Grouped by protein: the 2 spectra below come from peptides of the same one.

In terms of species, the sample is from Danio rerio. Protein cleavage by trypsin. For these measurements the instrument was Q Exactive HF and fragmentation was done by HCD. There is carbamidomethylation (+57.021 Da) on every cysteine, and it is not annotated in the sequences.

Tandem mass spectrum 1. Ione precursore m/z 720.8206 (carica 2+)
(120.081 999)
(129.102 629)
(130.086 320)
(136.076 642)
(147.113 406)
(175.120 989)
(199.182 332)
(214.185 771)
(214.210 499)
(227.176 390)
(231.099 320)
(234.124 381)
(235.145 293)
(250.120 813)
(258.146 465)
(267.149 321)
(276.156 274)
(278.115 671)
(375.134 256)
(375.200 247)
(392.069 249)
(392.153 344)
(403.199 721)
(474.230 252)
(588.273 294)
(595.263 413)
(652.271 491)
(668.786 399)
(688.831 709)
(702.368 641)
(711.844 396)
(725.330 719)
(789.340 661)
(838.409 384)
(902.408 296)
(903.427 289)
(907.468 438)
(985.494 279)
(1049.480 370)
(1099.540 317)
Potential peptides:
- NYNFLHNM[+15.9949]TDR [99%]
What each peak is:
120.081,immonium F
136.076,immonium Y
175.120,y1
250.120,a2
278.115,b2
375.134,b3-NH3
375.200,internal NFL
392.153,b3
474.230,y4-CH4SO
588.273,y5-CH4SO
652.271,y5
725.330,y6-CH4SO
789.340,y6
902.408,y7
903.427,b7
1049.480,y8

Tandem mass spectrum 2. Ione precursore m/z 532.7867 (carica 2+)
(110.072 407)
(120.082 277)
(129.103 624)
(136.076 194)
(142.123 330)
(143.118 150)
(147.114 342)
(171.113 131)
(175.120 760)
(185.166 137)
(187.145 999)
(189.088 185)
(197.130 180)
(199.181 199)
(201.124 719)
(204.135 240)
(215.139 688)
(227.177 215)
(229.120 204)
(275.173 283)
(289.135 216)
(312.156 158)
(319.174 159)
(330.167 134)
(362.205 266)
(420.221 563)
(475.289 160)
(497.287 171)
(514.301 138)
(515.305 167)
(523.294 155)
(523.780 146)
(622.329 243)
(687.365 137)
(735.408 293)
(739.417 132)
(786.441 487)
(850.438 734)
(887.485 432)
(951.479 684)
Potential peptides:
- ITDLM[+15.9949]TVAGK [99%]
What each peak is:
129.103,y1-H2O
143.118,internal VA-CO
147.114,y1
171.113,internal VA
187.145,a2
197.130,b2-H2O
201.124,internal TV
204.135,y2
215.139,b2
229.120,internal DL
275.173,y3
312.156,b3-H2O
330.167,b3
475.289,y5
523.780,p-H2O^2
622.329,y6
735.408,y7
786.441,y8-CH4SO
850.438,y8
887.485,y9-CH4SO
951.479,y9

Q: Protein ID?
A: Uncharacterized protein isoform X1 (zgc:101699, A0AC58JIQ7).

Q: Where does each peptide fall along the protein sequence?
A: NYNFLHNMTDR (390-400), ITDLMTVAGK (527-536).

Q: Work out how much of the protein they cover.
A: 21 out of 554 residues (4%).